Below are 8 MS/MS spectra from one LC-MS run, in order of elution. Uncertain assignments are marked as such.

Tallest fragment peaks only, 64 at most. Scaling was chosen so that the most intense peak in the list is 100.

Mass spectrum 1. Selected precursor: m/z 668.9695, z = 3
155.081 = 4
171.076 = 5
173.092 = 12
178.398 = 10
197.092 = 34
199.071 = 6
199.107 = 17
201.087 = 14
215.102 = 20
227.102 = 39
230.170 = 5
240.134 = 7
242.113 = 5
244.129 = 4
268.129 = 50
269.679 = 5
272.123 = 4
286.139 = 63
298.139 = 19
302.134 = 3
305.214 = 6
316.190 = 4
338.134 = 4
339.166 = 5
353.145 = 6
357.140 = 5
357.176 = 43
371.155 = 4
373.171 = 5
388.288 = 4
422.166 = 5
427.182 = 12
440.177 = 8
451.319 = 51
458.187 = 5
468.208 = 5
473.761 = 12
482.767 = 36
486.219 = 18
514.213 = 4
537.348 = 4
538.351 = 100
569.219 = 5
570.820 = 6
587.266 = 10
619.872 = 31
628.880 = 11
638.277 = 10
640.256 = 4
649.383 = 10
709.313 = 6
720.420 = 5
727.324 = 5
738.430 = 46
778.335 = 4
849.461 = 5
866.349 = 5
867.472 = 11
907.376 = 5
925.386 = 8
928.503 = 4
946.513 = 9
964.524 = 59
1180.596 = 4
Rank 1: [Acetyl]-ATAAETS[Phospho]ASEPEAESK[TMTpro] - 80%; [Acetyl]-ATAAETSAS[Phospho]EPEAESK[TMTpro] - 15%
These differ only in where the modification sits.
Fragment annotation for the first candidate: y1 (451.32), y2 (538.35), y2^2+ (269.68), y4 (738.43), y5 (867.47), y6 (964.52), y6^2+ (482.77), y8 (1180.60), b2 (215.10), b3 (286.14), b4 (357.18), b5 (486.22), b6 (587.27), y3-H2O (649.38), y4-H2O (720.42), y5-H2O (849.46), y6-H2O (946.51), y6-H2O^2+ (473.76), b2-H2O (197.09), b3-H2O (268.13), b4-H2O (339.17), b5-H2O (468.21), b8-H3PO4 (727.32), internal TA-H2O (155.08), internal TA (173.09), internal EP-CO (199.11), internal AE (201.09), internal EP (227.10), internal TAA (244.13), internal AAE (272.12), internal PEA (298.14), internal AET (302.13), internal TAAE (373.17), internal EPEA (427.18), internal PEAES (514.21), tag ion (305.21)

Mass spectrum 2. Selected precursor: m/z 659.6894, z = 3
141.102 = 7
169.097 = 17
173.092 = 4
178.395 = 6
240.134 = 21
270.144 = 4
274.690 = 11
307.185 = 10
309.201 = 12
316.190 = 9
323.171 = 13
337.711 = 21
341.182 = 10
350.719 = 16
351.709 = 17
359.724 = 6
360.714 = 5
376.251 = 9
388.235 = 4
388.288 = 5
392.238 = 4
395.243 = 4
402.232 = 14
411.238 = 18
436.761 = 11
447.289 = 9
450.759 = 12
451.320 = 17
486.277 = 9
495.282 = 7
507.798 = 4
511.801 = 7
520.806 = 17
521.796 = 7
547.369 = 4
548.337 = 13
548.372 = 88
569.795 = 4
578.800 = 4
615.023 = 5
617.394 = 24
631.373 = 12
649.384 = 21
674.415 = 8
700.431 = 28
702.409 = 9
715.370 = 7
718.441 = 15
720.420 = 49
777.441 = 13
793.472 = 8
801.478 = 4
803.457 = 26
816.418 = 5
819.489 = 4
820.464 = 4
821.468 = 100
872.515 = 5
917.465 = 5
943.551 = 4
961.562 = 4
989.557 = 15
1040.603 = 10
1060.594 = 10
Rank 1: [TMTpro]-AATTATPAATTS[Phospho]PK[TMTpro] - 99%
Fragment annotation: y1 (451.32), y2 (548.37), y2^2+ (274.69), y3 (715.37), y4 (816.42), y5 (917.47), y8^2+ (578.80), b1 (376.25), b2 (447.29), b3 (548.34), b4 (649.38), b5 (720.42), b6 (821.47), b8 (989.56), b9 (1060.59), y3-H3PO4 (617.39), y3-H3PO4^2+ (309.20), y4-H3PO4 (718.44), y4-H3PO4^2+ (359.72), y5-H3PO4 (819.49), y7-H3PO4 (961.56), y8-H2O^2+ (569.80), b4-H2O (631.37), b5-H2O (702.41), b6-H2O (803.46), a6 (793.47), internal PA-CO (141.10), internal PA (169.10), internal AT (173.09), internal PAA (240.13), internal ATP (270.14), internal ATPA (341.18)

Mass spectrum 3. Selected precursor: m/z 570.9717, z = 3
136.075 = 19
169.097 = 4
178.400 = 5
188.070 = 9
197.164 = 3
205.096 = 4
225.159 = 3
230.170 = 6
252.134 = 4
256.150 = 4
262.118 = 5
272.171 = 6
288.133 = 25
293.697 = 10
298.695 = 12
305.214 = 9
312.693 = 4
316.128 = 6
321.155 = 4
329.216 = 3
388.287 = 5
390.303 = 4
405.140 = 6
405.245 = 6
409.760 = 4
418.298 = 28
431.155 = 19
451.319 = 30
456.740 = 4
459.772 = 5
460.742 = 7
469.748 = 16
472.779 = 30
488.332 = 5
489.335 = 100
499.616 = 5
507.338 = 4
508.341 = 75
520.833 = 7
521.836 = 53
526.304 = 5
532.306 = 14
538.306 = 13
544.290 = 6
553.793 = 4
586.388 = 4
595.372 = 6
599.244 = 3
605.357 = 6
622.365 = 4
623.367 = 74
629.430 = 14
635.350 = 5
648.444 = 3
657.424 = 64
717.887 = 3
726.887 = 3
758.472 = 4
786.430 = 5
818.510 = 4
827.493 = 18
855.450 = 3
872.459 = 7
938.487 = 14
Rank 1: [TMTpro]-LAPATS[Phospho]YDGK[TMTpro] - 98%
Fragment annotation: y1 (451.32), y2 (508.34), y3 (623.37), y4 (786.43), b1 (418.30), b2 (489.34), b3 (586.39), b4 (657.42), b5 (758.47), y3-H2O (605.36), y5-H3PO4 (855.45), b6-H3PO4 (827.49), a1 (390.30), a4 (629.43), p-H3PO4^3+ (538.31), internal AP (169.10), immonium Y (136.08), tag ion (305.21)

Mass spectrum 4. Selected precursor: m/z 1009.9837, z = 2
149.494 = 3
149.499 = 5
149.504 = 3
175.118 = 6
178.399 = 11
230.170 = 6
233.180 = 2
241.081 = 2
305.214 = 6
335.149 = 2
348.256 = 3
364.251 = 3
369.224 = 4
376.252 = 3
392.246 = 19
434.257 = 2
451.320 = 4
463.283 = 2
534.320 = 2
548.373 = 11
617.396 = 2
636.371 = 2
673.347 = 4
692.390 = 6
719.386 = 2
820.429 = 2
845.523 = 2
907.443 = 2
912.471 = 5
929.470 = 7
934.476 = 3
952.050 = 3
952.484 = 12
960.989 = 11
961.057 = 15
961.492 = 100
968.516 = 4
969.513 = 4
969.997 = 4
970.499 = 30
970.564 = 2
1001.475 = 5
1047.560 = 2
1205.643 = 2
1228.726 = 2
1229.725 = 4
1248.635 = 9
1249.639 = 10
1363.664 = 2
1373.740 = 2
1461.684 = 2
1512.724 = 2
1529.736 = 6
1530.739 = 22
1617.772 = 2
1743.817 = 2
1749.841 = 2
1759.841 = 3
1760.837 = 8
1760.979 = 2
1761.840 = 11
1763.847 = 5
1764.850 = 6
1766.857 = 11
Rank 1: [TMTpro]-SPS[Phospho]DNSLNTTGIIC[Carbamidomethyl]R - 98%
Fragment annotation: y1 (175.12), y2 (335.15), y6 (719.39), y7 (820.43), y8 (934.48), y9 (1047.56), y11 (1248.64), y12 (1363.66), b1 (392.25), y14-H3PO4 (1529.74), b4-H3PO4 (673.35), a1 (364.25), p-H3PO4^2+ (960.99), p-NH3^2+ (1001.48), tag ion (305.21), y11 M+1 (1249.64)

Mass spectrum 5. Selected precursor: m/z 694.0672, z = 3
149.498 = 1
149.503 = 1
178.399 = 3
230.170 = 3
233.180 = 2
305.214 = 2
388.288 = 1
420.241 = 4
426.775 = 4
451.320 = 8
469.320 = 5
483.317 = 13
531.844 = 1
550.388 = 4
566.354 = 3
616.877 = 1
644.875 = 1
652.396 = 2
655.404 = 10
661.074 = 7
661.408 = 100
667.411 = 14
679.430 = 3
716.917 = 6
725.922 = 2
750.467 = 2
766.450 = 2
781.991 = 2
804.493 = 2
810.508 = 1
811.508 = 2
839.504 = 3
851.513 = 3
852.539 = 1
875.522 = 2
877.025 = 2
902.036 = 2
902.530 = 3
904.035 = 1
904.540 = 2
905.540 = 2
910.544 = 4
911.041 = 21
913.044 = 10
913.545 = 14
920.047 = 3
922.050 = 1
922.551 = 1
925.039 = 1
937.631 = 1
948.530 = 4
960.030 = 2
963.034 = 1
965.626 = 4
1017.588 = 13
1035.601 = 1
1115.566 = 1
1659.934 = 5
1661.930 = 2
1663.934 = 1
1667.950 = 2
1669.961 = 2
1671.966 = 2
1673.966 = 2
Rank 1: [TMTpro]-DK[TMTpro]LPS[Phospho]TAEVK[TMTpro] - 99%
Fragment annotation: y1 (451.32), y2 (550.39), y3 (679.43), y4 (750.47), y5 (851.51), y7 (1115.57), b1 (420.24), b2 (852.54), b2^2+ (426.78), b3 (965.63), b3^2+ (483.32), b4^2+ (531.84), y7-H3PO4 (1017.59), y9-H3PO4^2+ (781.99), b5-H3PO4^2+ (566.35), b6-H3PO4^2+ (616.88), b7-H3PO4^2+ (652.40), b8-H3PO4^2+ (716.92), b9-H3PO4^2+ (766.45), a3 (937.63), p-H3PO4^3+ (661.41), tag ion (305.21)

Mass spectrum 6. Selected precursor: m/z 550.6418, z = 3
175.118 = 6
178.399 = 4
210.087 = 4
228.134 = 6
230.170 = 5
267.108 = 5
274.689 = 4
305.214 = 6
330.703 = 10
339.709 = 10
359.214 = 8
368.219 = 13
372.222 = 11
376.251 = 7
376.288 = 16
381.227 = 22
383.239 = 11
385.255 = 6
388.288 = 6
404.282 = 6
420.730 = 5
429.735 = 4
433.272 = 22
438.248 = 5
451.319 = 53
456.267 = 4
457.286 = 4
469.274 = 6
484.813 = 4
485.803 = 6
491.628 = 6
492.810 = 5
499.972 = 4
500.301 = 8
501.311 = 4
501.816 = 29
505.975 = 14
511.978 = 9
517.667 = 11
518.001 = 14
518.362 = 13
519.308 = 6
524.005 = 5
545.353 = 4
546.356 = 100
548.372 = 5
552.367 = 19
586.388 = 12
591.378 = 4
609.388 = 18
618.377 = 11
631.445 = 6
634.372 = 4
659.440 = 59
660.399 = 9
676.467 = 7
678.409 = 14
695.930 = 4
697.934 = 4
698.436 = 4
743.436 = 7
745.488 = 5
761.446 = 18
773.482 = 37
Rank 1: [TMTpro]-AGLLNTS[Phospho]GTK[TMTpro] - 98%
Fragment annotation: y1 (451.32), y2 (552.37), y3 (609.39), b1 (376.25), b2 (433.27), b3 (546.36), b4 (659.44), b5 (773.48), y3-H2O (591.38), y4-H3PO4 (678.41), y4-H3PO4^2+ (339.71), a3 (518.36), a4 (631.45), a5 (745.49), internal LN (228.13), tag ion (305.21)

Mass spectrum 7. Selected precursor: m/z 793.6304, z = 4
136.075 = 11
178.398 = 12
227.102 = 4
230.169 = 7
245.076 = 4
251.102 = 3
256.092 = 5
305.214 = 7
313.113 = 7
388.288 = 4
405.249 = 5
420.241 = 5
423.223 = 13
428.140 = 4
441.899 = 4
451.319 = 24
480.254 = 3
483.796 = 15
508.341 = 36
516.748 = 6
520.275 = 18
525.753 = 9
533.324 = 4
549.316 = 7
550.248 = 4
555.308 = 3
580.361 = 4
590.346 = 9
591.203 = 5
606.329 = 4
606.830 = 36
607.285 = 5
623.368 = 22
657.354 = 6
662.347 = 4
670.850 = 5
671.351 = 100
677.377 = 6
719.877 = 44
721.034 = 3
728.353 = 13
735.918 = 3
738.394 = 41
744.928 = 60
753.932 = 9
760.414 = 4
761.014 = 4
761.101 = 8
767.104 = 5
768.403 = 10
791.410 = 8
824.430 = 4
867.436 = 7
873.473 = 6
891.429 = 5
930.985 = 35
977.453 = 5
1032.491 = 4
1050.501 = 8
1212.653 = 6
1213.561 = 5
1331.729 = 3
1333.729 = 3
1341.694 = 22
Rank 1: [TMTpro]-K[TMTpro]NDMDEPPPLDYGS[Phospho]GEDDGK[TMTpro] - 99%
Fragment annotation: y1 (451.32), y2 (508.34), y3 (623.37), y4 (738.39), y5 (867.44), b3^2+ (483.80), b4^2+ (549.32), b5 (1212.65), b5^2+ (606.83), b6 (1341.69), b6^2+ (671.35), b7^2+ (719.88), b8^2+ (768.40), b10^2+ (873.47), b11^2+ (930.99), y8-H3PO4 (1050.50), y8-H3PO4^2+ (525.75), y9-H3PO4 (1213.56), y9-H3PO4^2+ (607.29), b6-H2O^2+ (662.35), internal EP (227.10), internal DE (245.08), internal PPPL (405.25), internal PPLD (423.22), internal PPPLD (520.28), immonium Y (136.08), tag ion (305.21)

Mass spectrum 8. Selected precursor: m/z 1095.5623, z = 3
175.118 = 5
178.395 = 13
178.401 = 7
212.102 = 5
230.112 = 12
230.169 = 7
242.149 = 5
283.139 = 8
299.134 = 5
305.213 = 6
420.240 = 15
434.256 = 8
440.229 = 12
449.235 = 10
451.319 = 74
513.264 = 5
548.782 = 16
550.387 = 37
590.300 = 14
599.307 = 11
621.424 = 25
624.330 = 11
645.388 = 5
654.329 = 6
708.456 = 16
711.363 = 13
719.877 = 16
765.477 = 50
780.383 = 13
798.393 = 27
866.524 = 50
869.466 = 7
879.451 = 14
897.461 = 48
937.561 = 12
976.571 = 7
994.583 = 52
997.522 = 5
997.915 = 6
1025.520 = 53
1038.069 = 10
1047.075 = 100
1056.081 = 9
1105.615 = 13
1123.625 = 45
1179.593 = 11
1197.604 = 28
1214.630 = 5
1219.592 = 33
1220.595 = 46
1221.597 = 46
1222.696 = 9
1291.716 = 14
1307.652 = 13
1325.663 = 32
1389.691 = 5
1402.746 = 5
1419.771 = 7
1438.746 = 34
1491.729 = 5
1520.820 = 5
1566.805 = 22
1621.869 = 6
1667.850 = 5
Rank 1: [TMTpro]-NGFSSVQATQLQTTQS[Phospho]VEGATGSAVK[TMTpro] - 98%
Fragment annotation: y1 (451.32), y2 (550.39), y3 (621.42), y4 (708.46), y5 (765.48), y6 (866.52), y7 (937.56), y8 (994.58), y9 (1123.63), y10 (1222.70), y11 (1389.69), y8-H2O (976.57), y9-H2O (1105.62), y11-H3PO4 (1291.72), y13-H3PO4 (1520.82), y14-H3PO4 (1621.87), b5-NH3 (780.38), b6-NH3 (879.45), b9-NH3 (1179.59), b10-NH3 (1307.65), internal GAT-H2O (212.10), internal GAT (230.11), tag ion (305.21)

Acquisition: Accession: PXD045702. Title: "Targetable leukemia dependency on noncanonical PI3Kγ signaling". Species sampled: Homo sapiens. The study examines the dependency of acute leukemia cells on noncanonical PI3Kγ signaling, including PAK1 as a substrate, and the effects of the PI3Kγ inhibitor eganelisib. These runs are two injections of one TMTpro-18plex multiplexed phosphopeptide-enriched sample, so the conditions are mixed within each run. Sample details: extract: phosphopeptide enrichment (Fe-NTA). The protease here was trypsin. The fragmentation method was HCD, and the measurements were made on Orbitrap Fusion Lumos.